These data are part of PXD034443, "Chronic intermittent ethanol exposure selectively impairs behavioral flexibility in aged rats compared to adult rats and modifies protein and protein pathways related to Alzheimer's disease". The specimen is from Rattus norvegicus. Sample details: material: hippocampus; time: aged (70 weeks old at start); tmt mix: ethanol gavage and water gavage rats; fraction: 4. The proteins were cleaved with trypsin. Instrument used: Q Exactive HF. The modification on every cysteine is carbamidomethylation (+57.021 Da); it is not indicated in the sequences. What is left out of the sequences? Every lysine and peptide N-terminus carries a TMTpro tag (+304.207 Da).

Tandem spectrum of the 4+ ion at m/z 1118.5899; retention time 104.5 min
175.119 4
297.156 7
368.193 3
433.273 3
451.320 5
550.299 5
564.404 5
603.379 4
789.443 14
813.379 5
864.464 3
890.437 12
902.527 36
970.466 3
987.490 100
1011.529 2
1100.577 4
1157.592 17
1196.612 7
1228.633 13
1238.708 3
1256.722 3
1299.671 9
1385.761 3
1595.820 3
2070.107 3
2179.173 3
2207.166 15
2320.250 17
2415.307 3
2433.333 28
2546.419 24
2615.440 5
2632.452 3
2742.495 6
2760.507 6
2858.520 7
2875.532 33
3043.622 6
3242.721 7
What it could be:
1) QGLGELPGTVESLQEQVHLLLSQDPAQAAGLPPQDFLDR | 99%
PTMs: only the fixed ones; Molecular formula: C191[13C]7H317N51[15N]2O64; Monoisotopic mass: 4470.3355 Da; Mass error: -1.1 ppm; Protein: Cytoskeleton-associated protein 4 (Ckap4, D3ZH41); Organism: Rattus norvegicus; Measured neutral mass: 4470.330 Da; Order taken from the database: G2-L3, G4-E5, P7-V10, S12-V17, S22-D24, P25-Q27, P33-D35, F36-D38
Interpreted peaks: {"175.119": "y(1)+", "297.156": "internal PAQ", "368.193": "internal PAQA", "433.273": "b(1)+", "550.299": "y(4)+", "603.379": "b(3)+", "789.443": "b(5)+", "890.437": "y(7)+", "902.527": "b(6)+", "970.466": "y(8)-NH3+", "987.490": "y(8)+", "1100.577": "y(9)+", "1157.592": "y(10)+", "1228.633": "y(11)+", "1238.708": "b(10)-H2O+", "1256.722": "b(10)+", "1299.671": "y(12)+", "1385.761": "b(11)+", "1595.820": "y(15)+", "2070.107": "b(17)+", "2179.173": "a(18)+", "2207.166": "b(18)+", "2320.250": "b(19)+", "2415.307": "b(20)-H2O+", "2433.333": "b(20)+", "2546.419": "b(21)+", "2615.440": "b(22)-H2O+", "2858.520": "b(24)-H2O+"}